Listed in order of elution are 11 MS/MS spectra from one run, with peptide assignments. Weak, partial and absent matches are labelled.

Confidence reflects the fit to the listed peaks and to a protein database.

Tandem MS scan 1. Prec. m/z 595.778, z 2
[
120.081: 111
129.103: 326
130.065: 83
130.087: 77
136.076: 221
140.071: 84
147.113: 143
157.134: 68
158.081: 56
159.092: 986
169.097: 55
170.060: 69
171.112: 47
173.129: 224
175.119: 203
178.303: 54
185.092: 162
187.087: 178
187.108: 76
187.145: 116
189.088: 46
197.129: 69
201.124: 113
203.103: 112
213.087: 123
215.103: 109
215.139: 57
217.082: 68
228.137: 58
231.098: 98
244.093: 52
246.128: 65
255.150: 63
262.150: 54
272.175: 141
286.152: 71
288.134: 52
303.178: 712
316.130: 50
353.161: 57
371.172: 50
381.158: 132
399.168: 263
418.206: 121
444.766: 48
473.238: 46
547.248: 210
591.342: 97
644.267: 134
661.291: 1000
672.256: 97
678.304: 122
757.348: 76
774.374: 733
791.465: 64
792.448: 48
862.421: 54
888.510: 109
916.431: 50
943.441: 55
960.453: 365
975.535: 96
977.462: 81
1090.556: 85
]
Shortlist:
1. ETWLNEN(+0.98)QR | 99%
Share of listed intensity explained: 56% | Neutral mass: 1189.541 Da
Peaks accounted for: W immonium (159.09) | y1 (175.12) | a2 (203.10) | b2-H2O (213.09) | internal-LN (228.14) | b2 (231.10) | internal-NE (244.09) | y2-NH3 (286.15) | internal-TW (288.13) | y2 (303.18) | b3-H2O (399.17) | y3 (418.21) | y4 (547.25) | y5-NH3 (644.27) | y5 (661.29) | y6-NH3 (757.35) | y6 (774.37) | y7 (960.45)

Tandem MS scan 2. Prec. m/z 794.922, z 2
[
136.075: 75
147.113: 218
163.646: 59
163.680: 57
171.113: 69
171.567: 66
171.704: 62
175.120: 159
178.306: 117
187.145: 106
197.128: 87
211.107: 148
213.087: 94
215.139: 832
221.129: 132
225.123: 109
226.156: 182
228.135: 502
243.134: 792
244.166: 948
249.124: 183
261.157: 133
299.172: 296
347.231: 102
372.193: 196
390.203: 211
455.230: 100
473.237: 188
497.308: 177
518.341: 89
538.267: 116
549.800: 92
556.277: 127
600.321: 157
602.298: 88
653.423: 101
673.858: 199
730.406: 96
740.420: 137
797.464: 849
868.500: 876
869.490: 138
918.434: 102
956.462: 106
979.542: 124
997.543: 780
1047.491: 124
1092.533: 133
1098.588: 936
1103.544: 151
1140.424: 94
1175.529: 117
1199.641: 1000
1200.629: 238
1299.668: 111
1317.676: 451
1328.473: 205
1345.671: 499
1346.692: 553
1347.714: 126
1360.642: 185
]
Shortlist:
1. Q(+0.98)LFTTEAGSRPGVPK | 99%
Share of listed intensity explained: 67% | Neutral mass: 1587.829 Da
Peaks accounted for: y1 (147.11) | internal-VP (197.13) | a2 (215.14) | internal-FT-CO (221.13) | b2-H2O (225.12) | y2-H2O (226.16) | b2 (243.13) | y2 (244.17) | internal-FT (249.12) | b3-H2O (372.19) | b3 (390.20) | b4-H2O (473.24) | y5 (497.31) | y11(2+) (549.80) | y12(2+) (600.32) | y13(2+) (673.86) | y14(2+) (730.41) | y8 (797.46) | y9 (868.50) | y10-H2O (979.54) | y10 (997.54) | b10 (1092.53) | y11 (1098.59) | y12 (1199.64) | a13 (1317.68) | b13 (1345.67)

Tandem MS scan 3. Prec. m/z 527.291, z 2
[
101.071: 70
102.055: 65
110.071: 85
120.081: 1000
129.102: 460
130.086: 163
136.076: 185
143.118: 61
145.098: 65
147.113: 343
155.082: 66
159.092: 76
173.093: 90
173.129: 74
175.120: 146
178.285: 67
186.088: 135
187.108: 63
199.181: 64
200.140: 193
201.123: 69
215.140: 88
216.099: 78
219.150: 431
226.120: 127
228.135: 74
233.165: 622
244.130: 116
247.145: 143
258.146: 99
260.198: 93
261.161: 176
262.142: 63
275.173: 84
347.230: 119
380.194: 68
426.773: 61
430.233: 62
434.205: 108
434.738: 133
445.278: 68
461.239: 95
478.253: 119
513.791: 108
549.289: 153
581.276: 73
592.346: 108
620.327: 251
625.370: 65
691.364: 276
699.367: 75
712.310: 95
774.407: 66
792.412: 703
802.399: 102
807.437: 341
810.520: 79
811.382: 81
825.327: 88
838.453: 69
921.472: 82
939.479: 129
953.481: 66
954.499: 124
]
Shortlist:
1. LFTAASDSLK via the M+1 peak | 99%
Share of listed intensity explained: 55% | Neutral mass: 1052.567 Da (M+1 peak)
Peaks accounted for: F immonium (120.08) | y1-H2O (129.10) | y1-NH3 (130.09) | internal-TA-CO (145.10) | y1 (147.11) | internal-TA-H2O (155.08) | internal-TA (173.09) | internal-SL-CO (173.13) | internal-SL (201.12) | internal-TAA-H2O (226.12) | a2 (233.17) | internal-TAA (244.13) | y2 (260.20) | b2 (261.16) | y3 (347.23) | y9-H2O(2+) (461.24) | y5 (549.29) | y6 (620.33) | y7 (691.36) | y8-H2O (774.41) | y8 (792.41) | y9-H2O (921.47) | y9 (939.48)

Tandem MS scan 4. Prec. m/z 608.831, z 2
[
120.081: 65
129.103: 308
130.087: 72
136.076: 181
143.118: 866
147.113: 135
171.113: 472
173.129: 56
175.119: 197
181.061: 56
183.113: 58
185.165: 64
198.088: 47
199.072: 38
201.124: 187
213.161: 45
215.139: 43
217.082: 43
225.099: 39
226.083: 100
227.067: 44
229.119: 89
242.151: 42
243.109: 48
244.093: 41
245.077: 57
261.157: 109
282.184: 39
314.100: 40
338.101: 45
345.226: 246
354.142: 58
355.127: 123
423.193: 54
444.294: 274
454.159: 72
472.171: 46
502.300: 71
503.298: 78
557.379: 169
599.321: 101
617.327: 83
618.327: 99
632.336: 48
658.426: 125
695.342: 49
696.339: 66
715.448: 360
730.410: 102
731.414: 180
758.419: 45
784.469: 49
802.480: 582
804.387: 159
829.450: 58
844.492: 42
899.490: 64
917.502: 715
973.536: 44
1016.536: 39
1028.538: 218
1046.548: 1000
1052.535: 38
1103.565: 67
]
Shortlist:
1. AVEN(+0.98)SGTIVGIR | 99%
Share of listed intensity explained: 65% | Neutral mass: 1215.647 Da
Peaks accounted for: a2 (143.12) | b2 (171.11) | y1 (175.12) | internal-IV-CO (185.17) | internal-VE-CO (201.12) | internal-IV (213.16) | internal-TI (215.14) | internal-EN(+0.98)-CO (217.08) | internal-EN(+0.98)-H2O (227.07) | internal-VE (229.12) | internal-EN(+0.98) (245.08) | y3 (345.23) | y4 (444.29) | y5 (557.38) | y6 (658.43) | y7 (715.45) | y8-H2O (784.47) | y8 (802.48) | y9-H2O (899.49) | y9 (917.50) | y10-H2O (1028.54) | y10 (1046.55)

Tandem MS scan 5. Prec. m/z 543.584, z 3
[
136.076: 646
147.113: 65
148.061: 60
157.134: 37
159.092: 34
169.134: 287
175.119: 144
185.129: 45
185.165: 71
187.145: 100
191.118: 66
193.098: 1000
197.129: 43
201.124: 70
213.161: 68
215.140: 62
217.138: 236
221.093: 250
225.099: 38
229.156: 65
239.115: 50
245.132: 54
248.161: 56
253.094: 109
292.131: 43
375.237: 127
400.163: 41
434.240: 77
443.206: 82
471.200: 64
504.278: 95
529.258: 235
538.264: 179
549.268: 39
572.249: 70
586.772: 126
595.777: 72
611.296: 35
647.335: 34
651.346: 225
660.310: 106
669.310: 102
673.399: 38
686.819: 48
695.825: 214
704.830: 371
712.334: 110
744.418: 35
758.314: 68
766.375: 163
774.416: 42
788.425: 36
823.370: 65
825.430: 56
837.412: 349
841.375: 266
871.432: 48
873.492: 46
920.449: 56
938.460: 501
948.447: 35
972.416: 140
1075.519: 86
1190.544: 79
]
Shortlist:
1. GYAFN(+0.98)HTADFETVR | 99%
Share of listed intensity explained: 67% | Neutral mass: 1627.730 Da
Peaks accounted for: Y immonium (136.08) | y1 (175.12) | a2 (193.10) | internal-TV (201.12) | b2 (221.09) | internal-N(+0.98)H-CO (225.10) | internal-HT (239.12) | internal-N(+0.98)H (253.09) | b3 (292.13) | y3 (375.24) | internal-FN(+0.98)H (400.16) | internal-AFN(+0.98)H (471.20) | y4 (504.28) | y9-H2O(2+) (529.26) | y9(2+) (538.26) | y10-H2O(2+) (586.77) | y10(2+) (595.78) | y5 (651.35) | y11-H2O(2+) (660.31) | y11(2+) (669.31) | y12-H2O(2+) (695.83) | y12(2+) (704.83) | y6 (766.38) | y7 (837.41) | y8-H2O (920.45) | y8 (938.46) | y9 (1075.52) | y10 (1190.54)

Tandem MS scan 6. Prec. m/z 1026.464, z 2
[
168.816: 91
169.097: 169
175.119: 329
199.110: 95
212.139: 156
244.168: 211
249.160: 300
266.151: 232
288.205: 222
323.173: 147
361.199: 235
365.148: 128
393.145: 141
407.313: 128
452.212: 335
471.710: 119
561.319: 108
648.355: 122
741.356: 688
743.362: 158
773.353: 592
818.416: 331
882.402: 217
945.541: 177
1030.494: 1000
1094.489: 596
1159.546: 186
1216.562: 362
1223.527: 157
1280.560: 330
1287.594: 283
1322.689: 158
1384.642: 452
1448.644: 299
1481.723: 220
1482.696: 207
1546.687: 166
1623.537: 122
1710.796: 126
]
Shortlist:
1. YIDGGPPAGEPDM(+15.99)SSSIWR via the M+1 peak | 99%
Share of listed intensity explained: 72% | Neutral mass: 2050.913 Da (M+1 peak)
Peaks accounted for: y1 (175.12) | a2 (249.16) | internal-PPA (266.15) | internal-GPPA (323.17) | y2 (361.20) | internal-PPAGE (452.21) | y4 (561.32) | y5 (648.36) | y14-CH4SO(2+) (741.36) | y14(2+) (773.35) | y7-CH4SO (818.42) | y7 (882.40) | y9-CH4SO (1030.49) | y9 (1094.49) | y10-CH4SO (1159.55) | y11-CH4SO (1216.56) | y10 (1223.53) | y11 (1280.56) | y12-CH4SO (1287.59) | y13-CH4SO (1384.64) | y13 (1448.64)

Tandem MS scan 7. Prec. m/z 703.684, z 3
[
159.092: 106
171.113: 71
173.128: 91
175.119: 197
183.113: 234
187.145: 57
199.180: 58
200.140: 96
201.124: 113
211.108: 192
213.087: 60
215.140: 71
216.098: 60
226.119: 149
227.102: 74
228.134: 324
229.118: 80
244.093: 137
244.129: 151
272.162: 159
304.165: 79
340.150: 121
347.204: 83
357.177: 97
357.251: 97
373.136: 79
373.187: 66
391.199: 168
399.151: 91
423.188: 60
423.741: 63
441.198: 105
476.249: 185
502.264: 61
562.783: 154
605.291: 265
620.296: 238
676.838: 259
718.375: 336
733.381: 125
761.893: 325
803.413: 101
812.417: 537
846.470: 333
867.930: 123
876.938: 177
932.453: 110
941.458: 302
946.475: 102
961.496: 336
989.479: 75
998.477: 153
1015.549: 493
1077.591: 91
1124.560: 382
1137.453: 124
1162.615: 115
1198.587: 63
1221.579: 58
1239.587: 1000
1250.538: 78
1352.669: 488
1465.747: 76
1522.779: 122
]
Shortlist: no reliable match
Neutral mass: 2108.030 Da

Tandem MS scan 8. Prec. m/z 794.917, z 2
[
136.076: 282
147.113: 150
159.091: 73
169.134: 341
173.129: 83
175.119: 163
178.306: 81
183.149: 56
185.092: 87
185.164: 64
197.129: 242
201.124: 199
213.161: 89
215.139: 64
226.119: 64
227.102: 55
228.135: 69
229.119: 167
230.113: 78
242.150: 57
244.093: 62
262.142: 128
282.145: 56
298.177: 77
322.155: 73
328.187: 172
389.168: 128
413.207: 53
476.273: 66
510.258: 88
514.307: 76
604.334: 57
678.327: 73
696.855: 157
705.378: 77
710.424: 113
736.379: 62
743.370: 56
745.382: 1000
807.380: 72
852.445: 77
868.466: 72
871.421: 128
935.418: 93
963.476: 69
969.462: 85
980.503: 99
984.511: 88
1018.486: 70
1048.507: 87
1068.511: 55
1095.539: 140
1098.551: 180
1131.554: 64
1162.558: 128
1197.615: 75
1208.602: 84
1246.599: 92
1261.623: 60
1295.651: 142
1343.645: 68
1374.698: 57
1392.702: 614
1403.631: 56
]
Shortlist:
1. VPPSIN(+0.98)QFTQTLDK | 99%
Share of listed intensity explained: 57% | Neutral mass: 1587.819 Da
Peaks accounted for: y1 (147.11) | a2 (169.13) | internal-SI-CO (173.13) | internal-PS (185.09) | b2 (197.13) | internal-SI (201.12) | internal-TL (215.14) | internal-IN(+0.98) (229.12) | internal-TQ (230.11) | internal-N(+0.98)Q (244.09) | y2 (262.14) | internal-PPS (282.15) | internal-PSI (298.18) | y4 (476.27) | internal-PPSIN(+0.98) (510.26) | y5 (604.33) | y12(2+) (696.86) | y6 (705.38) | y13-H2O(2+) (736.38) | y13(2+) (745.38) | y7 (852.45) | y8-NH3 (963.48) | y8 (980.50) | y9 (1095.54) | y11 (1295.65) | y12-H2O (1374.70) | y12 (1392.70)

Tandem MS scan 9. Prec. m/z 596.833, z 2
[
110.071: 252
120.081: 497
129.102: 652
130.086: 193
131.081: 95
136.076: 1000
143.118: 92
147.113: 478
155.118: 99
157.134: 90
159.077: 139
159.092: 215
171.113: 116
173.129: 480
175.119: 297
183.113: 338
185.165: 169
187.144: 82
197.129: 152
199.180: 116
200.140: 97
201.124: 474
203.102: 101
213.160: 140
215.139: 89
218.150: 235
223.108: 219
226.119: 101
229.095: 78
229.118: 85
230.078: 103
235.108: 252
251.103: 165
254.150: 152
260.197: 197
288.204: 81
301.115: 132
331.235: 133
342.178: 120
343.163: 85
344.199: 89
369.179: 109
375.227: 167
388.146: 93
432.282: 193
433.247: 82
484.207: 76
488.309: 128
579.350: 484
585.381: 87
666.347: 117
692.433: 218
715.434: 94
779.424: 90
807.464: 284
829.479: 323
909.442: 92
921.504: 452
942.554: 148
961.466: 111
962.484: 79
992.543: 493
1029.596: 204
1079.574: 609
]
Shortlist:
1. LSANN(+0.98)IFTIAK | 98%
Share of listed intensity explained: 58% | Neutral mass: 1191.651 Da
Peaks accounted for: F immonium (120.08) | y1-H2O (129.10) | y1-NH3 (130.09) | internal-SA-CO (131.08) | y1 (147.11) | internal-SA (159.08) | a2 (173.13) | b2-H2O (183.11) | internal-TI-CO (187.14) | internal-TI-H2O (197.13) | y2-H2O (200.14) | b2 (201.12) | internal-TI (215.14) | y2 (218.15) | internal-N(+0.98)I (229.12) | internal-NN(+0.98) (230.08) | b3-H2O (254.15) | internal-ANN(+0.98) (301.12) | y3 (331.24) | internal-NN(+0.98)I (343.16) | b4-NH3 (369.18) | internal-SANN(+0.98) (388.15) | y4 (432.28) | internal-FTIA (433.25) | b5-NH3 (484.21) | y5 (579.35) | y6 (692.43) | y7 (807.46) | y8 (921.50) | y9 (992.54) | y10 (1079.57)

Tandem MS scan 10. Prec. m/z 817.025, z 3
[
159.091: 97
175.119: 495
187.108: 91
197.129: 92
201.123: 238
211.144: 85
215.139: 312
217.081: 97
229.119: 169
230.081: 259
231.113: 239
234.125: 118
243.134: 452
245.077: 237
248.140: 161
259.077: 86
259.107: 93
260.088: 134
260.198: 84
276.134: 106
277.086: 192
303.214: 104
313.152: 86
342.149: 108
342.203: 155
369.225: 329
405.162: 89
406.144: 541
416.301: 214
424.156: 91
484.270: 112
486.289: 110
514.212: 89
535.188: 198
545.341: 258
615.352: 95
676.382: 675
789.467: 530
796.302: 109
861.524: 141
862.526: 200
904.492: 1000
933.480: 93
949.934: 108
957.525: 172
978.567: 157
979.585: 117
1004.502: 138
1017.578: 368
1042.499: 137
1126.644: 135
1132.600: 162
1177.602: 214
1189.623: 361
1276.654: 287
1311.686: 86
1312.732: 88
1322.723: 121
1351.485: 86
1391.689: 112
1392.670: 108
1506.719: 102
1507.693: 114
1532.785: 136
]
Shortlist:
1. QFM(+15.99)EFDEDN(+0.98)SGDIDIMELKR | 95%
Share of listed intensity explained: 65% | Neutral mass: 2448.053 Da
Peaks accounted for: y1 (175.12) | internal-DI-CO (201.12) | internal-EL-CO (215.14) | internal-DE-CO (217.08) | internal-DI (229.12) | internal-EL (243.13) | internal-DE (245.08) | a2 (248.14) | internal-M(+15.99)E-H2O (259.08) | b2-NH3 (259.11) | internal-N(+0.98)SG (260.09) | b2 (276.13) | internal-M(+15.99)E (277.09) | y2 (303.21) | internal-IDI (342.20) | b3-H2O (405.16) | b3-NH3 (406.14) | y3 (416.30) | internal-FM(+15.99)E (424.16) | b4-NH3 (535.19) | y4 (545.34) | y5 (676.38) | y6 (789.47) | b6-H2O (796.30) | y7 (904.49) | y8 (1017.58) | y9 (1132.60) | y10 (1189.62) | y11 (1276.65) | y12 (1391.69) | y13 (1506.72)

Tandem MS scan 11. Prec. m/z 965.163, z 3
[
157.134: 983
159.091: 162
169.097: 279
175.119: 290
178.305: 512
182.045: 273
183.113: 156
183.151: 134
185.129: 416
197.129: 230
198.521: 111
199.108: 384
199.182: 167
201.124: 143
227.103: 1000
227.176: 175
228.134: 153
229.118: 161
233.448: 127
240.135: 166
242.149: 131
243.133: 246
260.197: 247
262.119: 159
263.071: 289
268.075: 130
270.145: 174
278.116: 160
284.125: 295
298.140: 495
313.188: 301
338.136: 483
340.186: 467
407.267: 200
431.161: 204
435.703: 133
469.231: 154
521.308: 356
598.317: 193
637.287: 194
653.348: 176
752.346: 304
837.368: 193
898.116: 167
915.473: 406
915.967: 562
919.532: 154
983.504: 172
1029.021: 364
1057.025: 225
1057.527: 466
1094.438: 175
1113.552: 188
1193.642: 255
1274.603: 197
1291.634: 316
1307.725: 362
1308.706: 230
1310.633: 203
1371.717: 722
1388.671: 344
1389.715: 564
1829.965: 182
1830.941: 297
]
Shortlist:
1. AIQPELEGPEPVTSHDSSTNGLINFIK | 90%
Share of listed intensity explained: 29% | Neutral mass: 2892.467 Da
Peaks accounted for: a2 (157.13) | b2 (185.13) | y2 (260.20) | internal-EGP (284.13) | b3 (313.19) | internal-PEL (340.19) | y3 (407.27) | internal-PELE (469.23) | y4 (521.31) | y17(2+) (915.47) | y17(2+) 13C (915.97) | y20(2+) (1057.03) | y20(2+) 13C (1057.53) | y11 (1193.64)

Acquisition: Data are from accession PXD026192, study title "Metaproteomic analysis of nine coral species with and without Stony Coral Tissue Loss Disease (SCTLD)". Experimental condition: organism: Pseudodiploria clivosa; material: coral nubbin (tissue with skeleton). The protease used was trypsin. Data acquired on Orbitrap Fusion Lumos.